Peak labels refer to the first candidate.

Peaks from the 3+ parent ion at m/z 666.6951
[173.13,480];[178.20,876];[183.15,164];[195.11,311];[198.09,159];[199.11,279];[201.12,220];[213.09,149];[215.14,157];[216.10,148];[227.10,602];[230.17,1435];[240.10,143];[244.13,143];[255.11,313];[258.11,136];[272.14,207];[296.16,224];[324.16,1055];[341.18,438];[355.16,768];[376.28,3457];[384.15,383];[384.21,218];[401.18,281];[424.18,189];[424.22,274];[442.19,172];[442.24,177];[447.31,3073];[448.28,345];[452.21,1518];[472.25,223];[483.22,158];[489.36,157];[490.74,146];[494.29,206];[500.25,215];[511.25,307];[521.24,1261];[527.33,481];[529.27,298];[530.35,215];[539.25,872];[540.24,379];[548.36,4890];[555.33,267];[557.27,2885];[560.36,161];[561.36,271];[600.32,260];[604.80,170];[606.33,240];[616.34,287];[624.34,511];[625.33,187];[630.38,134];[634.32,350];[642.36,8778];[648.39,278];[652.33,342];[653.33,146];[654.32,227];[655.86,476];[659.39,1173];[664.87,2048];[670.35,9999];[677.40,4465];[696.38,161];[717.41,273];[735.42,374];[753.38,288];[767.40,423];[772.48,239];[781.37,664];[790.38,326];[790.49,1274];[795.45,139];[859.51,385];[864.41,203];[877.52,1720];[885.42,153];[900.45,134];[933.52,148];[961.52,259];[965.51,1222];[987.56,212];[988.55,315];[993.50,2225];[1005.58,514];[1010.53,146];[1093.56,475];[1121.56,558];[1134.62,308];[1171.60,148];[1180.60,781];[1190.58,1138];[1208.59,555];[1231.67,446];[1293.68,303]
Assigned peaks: SL-CO internal at 173.13, PP internal at 195.11, QS-H2O internal at 198.09, PE-CO internal at 199.11, SL internal at 201.12, QS internal at 216.10, PE internal at 227.10, cleaved tag at 230.17, EQ-H2O internal at 240.10, b2-NH3 at 255.11, EQ internal at 258.11, b2 at 272.14, PPE internal at 324.16, PEQ internal at 355.16, y1 at 376.28, b3-NH3 at 384.15, b7^2+ at 384.21, b3 at 401.18, b8-NH3^2+ at 424.22, PEQS internal at 442.19, REVG internal at 442.24, y2 at 447.31, PPEQ internal at 452.21, a4 at 472.25, b4-NH3 at 483.22, y7-H2O^2+ at 494.29, b4 at 500.25, a5 at 529.27, y3-H2O at 530.35, PPEQS internal at 539.25, b5-NH3 at 540.24, y3 at 548.36, b5 at 557.27, b11^2+ at 604.80, y9^2+ at 616.34, a6 at 642.36, PPEQSL internal at 652.33, b6-NH3 at 653.33, y10-H2O^2+ at 655.86, y4-H2O at 659.39, y10^2+ at 664.87, b6 at 670.35, y4 at 677.40, b7 at 767.40, y5-H2O at 772.48, y5 at 790.49, y6-H2O at 859.51, y6 at 877.52, a9 at 965.51, y7-H2O at 987.56, y7-NH3 at 988.55, b9 at 993.50, y7 at 1005.58, a10 at 1093.56, b10 at 1121.56, y8 at 1134.62, a11 at 1180.60, b11-H2O at 1190.58, b11 at 1208.59, y9 at 1231.67
Sequence: DREVGIPPEQSLETAK[TMT6plex]
ID confidence: 99%
Competing matches: n/a
Mods: a TMT 6/10/11-plex tag on K16 | Precursor error: +0.1 ppm | Bonds covered: 14 of 15 | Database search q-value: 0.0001 | Precursor neutral mass: 1997.063 Da | Residues the ladder does not order: D1-R2

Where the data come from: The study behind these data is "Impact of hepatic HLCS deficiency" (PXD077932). The biological source of the sample is Mus musculus. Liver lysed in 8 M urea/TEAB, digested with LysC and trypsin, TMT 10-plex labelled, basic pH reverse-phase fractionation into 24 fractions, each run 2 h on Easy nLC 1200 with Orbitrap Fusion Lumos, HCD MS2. Experimental condition: run type: fraction series; material: liver; genotype: Hlcs floxed; time: 24 h fasted; tmt mix: eGFP-injected control and iCre-injected Hlcs liver knockout; fraction: 4. The sample was digested using trypsin. These are HCD spectra acquired on Orbitrap Fusion Lumos.